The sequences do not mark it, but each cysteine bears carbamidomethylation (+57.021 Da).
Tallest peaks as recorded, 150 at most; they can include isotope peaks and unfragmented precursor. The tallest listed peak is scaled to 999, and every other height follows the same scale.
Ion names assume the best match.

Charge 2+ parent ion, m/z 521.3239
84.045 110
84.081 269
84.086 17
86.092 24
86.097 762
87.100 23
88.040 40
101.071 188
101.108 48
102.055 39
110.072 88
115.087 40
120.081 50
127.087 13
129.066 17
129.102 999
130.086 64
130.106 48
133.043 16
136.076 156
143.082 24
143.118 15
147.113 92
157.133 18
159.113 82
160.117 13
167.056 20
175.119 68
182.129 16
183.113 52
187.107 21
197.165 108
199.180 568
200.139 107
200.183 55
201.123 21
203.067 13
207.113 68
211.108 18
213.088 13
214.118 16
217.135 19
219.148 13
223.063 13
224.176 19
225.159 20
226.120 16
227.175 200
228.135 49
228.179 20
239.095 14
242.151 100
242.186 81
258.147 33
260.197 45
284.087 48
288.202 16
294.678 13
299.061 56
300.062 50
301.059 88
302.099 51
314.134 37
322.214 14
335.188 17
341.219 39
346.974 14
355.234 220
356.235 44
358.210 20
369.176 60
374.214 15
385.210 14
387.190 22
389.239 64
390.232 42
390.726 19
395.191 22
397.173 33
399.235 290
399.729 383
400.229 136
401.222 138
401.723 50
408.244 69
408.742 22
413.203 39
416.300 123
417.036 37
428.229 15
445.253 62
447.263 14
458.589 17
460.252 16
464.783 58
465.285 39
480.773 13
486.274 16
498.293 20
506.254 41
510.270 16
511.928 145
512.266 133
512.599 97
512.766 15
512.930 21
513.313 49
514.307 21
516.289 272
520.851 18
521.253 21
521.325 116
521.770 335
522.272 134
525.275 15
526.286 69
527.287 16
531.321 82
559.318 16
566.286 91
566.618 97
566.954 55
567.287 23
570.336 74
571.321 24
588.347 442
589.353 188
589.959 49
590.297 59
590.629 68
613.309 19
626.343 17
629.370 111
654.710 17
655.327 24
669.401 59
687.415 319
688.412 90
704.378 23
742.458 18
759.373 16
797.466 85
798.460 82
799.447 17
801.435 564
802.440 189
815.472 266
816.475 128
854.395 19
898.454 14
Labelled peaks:
* 84.05 = imm Q-NH3
* 84.08 = imm K-NH3
* 86.10 = imm L/I
* 87.10 = imm L/I+i
* 101.07 = imm Q
* 101.11 = imm K
* 129.10 = y1-H2O
* 130.09 = y1-NH3
* 130.11 = y1-H2O+i
* 147.11 = y1
* 199.18 = a2
* 200.18 = a2+i
* 227.18 = b2
* 228.18 = b2+i
* 242.19 = y2-H2O
* 260.20 = y2
* 294.68 = y5(2+)
* 341.22 = int. IQV
* 355.23 = b3
* 356.24 = b3+i
* 399.73 = y7-NH3(2+)
* 400.23 = y7-NH3(2+)+i
* 408.24 = y7(2+)
* 408.74 = y7(2+)+i
* 416.30 = y3
* 428.23 = int. VGN[+0.9840]R
* 464.78 = y8(2+)
* 465.29 = y8(2+)+i
* 513.31 = y4-H2O
* 521.33 = parent(2+)
* 531.32 = y4
* 571.32 = y5-NH3
* 588.35 = y5
* 589.35 = y5+i
* 687.42 = y6
* 688.41 = y6+i
* 815.47 = y7
* 816.48 = y7+i
What it could be:
  IIQVGN[+0.9840]RIK	99%
Modifications: deamidation on N6; Molecular formula: C46H84N14O13; Calculated monoisotopic mass: 1040.6342 Da; Cleavages seen: 8 of 8; Protein match: General transcription factor II-I (GTF2I, P78347); Location: 527-535; Precursor neutral mass: 1040.633 Da; Residues the ladder does not order: none

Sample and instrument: This sample is of Homo sapiens origin. Sample details: strain: U2OS; treatment: untreated; time: 0 h; extract: His10-SUMO-2 conjugate purification (denaturing). The protease used was trypsin. The peptide ions were fragmented by HCD.